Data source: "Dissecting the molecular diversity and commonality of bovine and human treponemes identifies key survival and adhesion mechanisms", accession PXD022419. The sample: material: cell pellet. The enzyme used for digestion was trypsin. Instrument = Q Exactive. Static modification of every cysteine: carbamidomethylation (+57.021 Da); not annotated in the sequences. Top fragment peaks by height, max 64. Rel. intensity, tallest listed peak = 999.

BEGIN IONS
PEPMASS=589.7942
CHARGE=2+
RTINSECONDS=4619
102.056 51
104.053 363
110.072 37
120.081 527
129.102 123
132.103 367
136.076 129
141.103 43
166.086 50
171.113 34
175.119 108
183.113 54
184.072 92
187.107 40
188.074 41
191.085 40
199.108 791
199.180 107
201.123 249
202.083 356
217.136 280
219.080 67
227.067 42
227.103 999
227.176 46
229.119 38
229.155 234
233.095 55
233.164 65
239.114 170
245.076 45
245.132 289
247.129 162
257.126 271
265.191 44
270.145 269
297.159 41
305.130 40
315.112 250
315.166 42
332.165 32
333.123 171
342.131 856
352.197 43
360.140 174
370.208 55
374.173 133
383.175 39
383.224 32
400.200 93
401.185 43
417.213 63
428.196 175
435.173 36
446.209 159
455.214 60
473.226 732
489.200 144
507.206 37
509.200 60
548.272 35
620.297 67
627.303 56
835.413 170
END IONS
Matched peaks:
* 102.056 = imm. E
* 104.053 = imm. M
* 120.081 = imm. F
* 132.103 = y1+
* 184.072 = b3-H2O+
* 202.083 = b3+
* 229.119 = y2-H2O+
* 247.129 = y2+
* 305.130 = a4+
* 315.112 = b4-H2O+
* 332.165 = internal SMI
* 333.123 = b4+
* 342.131 = internal PED
* 374.173 = internal FPE
* 428.196 = b5-H2O+
* 446.209 = b5+
* 455.214 = y4-H2O+
* 473.226 = y4+
* 489.200 = internal FPED
* 620.297 = y5+
Call: GGSMILFPEDI [very strong, 99%]
Elemental formula: C53H83N11O17S; Calculated monoisotopic mass: 1177.5689 Da; Precursor error: +4.2 ppm; Matched intensity: 45%; Observed mass: 1177.574 Da